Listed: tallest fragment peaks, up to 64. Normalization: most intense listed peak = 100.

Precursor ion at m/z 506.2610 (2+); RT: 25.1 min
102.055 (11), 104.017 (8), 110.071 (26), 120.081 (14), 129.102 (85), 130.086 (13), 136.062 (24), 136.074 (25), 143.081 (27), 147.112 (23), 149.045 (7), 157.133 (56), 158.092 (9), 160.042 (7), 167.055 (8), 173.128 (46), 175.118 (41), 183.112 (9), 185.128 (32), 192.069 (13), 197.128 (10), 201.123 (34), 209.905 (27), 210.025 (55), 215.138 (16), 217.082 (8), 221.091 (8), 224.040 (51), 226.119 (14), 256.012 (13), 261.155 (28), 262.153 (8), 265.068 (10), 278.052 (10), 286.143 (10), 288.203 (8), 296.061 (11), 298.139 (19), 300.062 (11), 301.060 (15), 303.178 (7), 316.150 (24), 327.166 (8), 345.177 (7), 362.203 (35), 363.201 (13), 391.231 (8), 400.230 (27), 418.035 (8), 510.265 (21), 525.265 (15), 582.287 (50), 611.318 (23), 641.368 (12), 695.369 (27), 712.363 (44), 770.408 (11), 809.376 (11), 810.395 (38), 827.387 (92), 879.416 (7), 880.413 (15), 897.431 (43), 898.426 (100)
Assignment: IADTTFTSR - 0.99
Mods: none | Formula: C43H70N12O16 | Mass error: +4.1 ppm | Matched intensity: 32% | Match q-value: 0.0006 | Residues the ladder does not order: none
Annotated peaks: Imm-F 120.081 | a2 157.133 | y1-NH3 158.092 | y1 175.118 | b2 185.128 | y2 262.153 | y3 363.201 | y4 510.265 | y5 611.318 | y6 712.363 | y7-H2O 809.376 | y7 827.387 | y8-H2O 880.413 | y8 898.426
Probable second peptide in the scan: LSDLGYTNK/2 at m/z 505.76, with y1 147.112 | b2 201.123 | y2 261.155 | b3 316.150 | y3 362.203 | y4 525.265 | y5 582.287 | y6 695.369 | y7 810.395 | y8 897.431

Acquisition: Proteolysis was carried out with trypsin. MS/MS acquired on Q Exactive HF.